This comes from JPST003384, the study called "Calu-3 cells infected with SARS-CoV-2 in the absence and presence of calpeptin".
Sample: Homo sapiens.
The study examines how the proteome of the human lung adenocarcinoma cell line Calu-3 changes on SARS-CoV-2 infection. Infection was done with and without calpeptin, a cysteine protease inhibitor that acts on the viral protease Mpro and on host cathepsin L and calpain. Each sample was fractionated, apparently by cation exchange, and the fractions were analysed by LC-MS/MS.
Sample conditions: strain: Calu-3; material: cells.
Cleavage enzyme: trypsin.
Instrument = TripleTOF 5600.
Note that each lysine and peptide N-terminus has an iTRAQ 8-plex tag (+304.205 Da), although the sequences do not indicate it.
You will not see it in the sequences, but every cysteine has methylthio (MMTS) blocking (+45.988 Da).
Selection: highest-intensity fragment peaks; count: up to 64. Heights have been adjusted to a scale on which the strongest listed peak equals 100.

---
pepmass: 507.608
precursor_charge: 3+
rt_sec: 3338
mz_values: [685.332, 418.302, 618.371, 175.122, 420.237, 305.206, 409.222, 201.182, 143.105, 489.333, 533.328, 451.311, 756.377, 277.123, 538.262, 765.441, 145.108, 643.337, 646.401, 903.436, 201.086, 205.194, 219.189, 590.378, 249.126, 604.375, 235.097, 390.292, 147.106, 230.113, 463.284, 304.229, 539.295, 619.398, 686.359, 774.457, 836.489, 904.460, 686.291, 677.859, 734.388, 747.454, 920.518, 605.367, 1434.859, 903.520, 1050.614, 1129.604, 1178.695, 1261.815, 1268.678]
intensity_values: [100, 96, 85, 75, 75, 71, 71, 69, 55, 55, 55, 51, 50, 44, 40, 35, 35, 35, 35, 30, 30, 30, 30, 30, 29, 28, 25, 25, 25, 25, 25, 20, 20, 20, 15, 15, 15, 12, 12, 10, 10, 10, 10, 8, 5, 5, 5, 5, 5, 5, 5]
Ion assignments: 175.122: y1; 201.086: internal AE; 409.222: y3; 418.302: b1; 489.333: b2; 538.262: y4; 590.378: a3; 618.371: b3; 685.332: y5; 756.377: y6; 765.441: b4; 836.489: b5; 903.436: y7
Candidate peptides:
#1 IAEFAFEYAR (prob. 0.99)
Mods: only the fixed ones
Chemical formula: C65[13C]7H105N16[15N]O19
Taxon: Homo sapiens
Measured neutral mass: 1519.802 Da